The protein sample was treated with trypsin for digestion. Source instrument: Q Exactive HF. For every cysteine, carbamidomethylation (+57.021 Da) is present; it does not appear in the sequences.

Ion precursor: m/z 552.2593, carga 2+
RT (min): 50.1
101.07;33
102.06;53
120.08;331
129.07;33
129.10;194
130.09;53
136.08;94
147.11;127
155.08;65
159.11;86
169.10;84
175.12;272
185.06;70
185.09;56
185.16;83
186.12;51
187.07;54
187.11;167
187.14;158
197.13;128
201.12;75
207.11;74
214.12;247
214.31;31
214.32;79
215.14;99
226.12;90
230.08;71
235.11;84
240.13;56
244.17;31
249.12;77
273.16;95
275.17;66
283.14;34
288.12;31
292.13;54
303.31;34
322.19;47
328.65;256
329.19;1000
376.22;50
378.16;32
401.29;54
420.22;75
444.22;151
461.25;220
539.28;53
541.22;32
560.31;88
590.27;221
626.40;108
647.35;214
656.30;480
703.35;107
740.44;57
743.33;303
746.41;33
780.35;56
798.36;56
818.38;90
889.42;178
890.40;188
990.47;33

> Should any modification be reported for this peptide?
No, none.

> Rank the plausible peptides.
GGVFSPDDPGR
Confidence: confident

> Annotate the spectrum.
{"120.08": "Imm-F", "155.08": "internal PG", "175.12": "y1", "185.09": "internal SP", "186.12": "a3", "207.11": "internal FS-CO", "214.12": "b3", "235.11": "internal FS", "328.65": "y6²⁺", "329.19": "y3", "444.22": "y4", "656.30": "y6", "743.33": "y7", "890.40": "y8"}

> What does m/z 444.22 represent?
The peak at m/z 444.22 comes from y4, that is, the last 4 residues (DPGR), charge 1+.

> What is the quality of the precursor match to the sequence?
The expected m/z is 552.2594, making the error -0.3 ppm.